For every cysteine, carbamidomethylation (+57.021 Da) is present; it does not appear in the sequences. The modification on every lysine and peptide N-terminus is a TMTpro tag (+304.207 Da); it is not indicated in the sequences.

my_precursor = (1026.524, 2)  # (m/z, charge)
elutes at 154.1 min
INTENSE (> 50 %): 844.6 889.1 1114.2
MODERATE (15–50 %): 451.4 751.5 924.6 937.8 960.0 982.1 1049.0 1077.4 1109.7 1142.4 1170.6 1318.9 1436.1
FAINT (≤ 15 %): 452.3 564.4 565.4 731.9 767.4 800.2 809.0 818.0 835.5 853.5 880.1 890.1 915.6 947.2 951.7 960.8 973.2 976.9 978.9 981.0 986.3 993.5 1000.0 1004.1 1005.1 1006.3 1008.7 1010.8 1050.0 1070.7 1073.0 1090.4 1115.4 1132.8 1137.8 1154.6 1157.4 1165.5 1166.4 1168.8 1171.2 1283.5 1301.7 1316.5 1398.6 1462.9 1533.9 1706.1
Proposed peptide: FLWN[Deamidated]GSGPQGLATAAADA
Probability: 80%
Matched peaks: 751.5 b3, 993.5 b6-NH3, 1010.8 b6, 1168.8 y14-H2O, 1301.7 y15, 1462.9 b11, 1533.9 b12, 1706.1 b14

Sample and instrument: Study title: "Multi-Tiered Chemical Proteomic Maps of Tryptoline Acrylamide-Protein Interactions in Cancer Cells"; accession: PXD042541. This one is from Homo sapiens. Recorded for this sample: strain: Ramos; material: cells. The proteins underwent trypsin digestion. Fragmentation mode: CID. Fragment m/z values are accurate only to about 0.5.